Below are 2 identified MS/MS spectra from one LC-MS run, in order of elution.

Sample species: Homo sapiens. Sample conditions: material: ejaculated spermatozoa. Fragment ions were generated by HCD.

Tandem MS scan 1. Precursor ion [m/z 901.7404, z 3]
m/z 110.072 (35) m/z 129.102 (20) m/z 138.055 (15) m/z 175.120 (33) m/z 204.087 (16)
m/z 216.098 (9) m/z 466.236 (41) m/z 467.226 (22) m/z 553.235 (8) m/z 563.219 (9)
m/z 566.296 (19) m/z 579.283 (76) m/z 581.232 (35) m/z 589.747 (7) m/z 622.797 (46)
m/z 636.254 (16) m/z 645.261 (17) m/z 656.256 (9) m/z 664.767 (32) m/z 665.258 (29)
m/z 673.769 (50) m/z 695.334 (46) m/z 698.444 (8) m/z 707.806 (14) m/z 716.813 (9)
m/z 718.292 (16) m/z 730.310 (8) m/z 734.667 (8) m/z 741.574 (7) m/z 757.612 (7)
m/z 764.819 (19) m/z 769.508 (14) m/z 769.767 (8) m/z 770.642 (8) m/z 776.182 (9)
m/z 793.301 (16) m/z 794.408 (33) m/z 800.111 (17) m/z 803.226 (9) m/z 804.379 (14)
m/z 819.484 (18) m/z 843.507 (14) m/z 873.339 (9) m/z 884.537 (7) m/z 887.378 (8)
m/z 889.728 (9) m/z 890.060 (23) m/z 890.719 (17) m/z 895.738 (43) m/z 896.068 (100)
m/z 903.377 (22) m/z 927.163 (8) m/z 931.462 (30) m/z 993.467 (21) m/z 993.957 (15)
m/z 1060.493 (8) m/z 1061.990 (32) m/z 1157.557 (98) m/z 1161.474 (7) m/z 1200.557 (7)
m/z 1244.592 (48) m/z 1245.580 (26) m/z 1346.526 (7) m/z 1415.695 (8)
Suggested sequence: Q[Deamidated]EQGHHGQEEQGLSPEHVEVYER - good or QEQ[Deamidated]GHHGQEEQGLSPEHVEVYER - speculative
The peaks do not settle the modification site.
Modifications: deamidation on Q1
Elemental formula: C113H167N35O43
Source protein: Protamine-2 (PRM2, P04554)
Fragment assignments, taking the likeliest candidate:
110.072 → Imm-H
175.120 → y1
466.236 → y7(2+)
467.226 → y3
553.235 → a5
563.219 → b5-18
566.296 → y4
579.283 → y9(2+)
581.232 → b5
622.797 → y10(2+)
636.254 → b11-18(2+)
645.261 → b11(2+)
664.767 → b12-18(2+)
665.258 → b12-17(2+)
673.769 → b12(2+)
695.334 → y5
718.292 → b6
730.310 → b13(2+)
764.819 → b14-18(2+)
794.408 → y6
895.738 → precursor-18(3+)
896.068 → precursor-17(3+)
903.377 → b8
931.462 → y7
993.467 → y17(2+)
1060.493 → y8
1061.990 → y18(2+)
1157.557 → y9
1161.474 → b10
1244.592 → y10
1346.526 → b12

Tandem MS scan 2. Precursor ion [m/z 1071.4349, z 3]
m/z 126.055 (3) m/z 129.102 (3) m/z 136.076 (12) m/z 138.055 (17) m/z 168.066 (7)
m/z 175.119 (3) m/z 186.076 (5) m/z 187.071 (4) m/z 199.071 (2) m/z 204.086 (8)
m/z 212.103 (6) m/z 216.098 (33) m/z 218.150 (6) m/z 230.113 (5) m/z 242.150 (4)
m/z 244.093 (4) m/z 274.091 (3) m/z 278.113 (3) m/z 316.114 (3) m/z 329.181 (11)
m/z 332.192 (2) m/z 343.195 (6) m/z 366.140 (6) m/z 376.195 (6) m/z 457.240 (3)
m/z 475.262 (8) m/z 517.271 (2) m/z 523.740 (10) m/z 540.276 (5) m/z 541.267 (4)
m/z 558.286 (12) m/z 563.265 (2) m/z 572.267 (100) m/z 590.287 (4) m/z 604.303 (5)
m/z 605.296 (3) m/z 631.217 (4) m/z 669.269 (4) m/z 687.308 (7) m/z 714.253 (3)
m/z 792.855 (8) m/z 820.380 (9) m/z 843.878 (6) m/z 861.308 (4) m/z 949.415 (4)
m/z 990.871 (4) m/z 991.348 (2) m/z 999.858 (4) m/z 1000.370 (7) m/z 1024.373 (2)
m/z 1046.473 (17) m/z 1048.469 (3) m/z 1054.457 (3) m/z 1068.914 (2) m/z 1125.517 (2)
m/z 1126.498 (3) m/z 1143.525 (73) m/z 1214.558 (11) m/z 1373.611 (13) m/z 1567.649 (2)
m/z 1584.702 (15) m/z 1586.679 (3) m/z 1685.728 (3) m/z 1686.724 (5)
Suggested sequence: GEGEEETENNDSETAENYAPPETEDVSNR - good
Modifications: none
Elemental formula: C127H190N36O62
Source protein: Sperm acrosome membrane-associated protein 1 (SPACA1, Q9HBV2)
Fragment assignments:
136.076 → Imm-Y
175.119 → y1
187.071 → b2
216.098 → a3
244.093 → b3
278.113 → internal-NY
316.114 → internal-EGE
376.195 → y3
475.262 → y4
523.740 → y9(2+)
563.265 → y10-18(2+)
572.267 → y10(2+)
590.287 → y5
631.217 → b6
669.269 → internal-PPETED
714.253 → b7-18
820.380 → y7
861.308 → b8
949.415 → y8
1046.473 → y9
1125.517 → y10-18
1126.498 → y10-17
1143.525 → y10
1214.558 → y11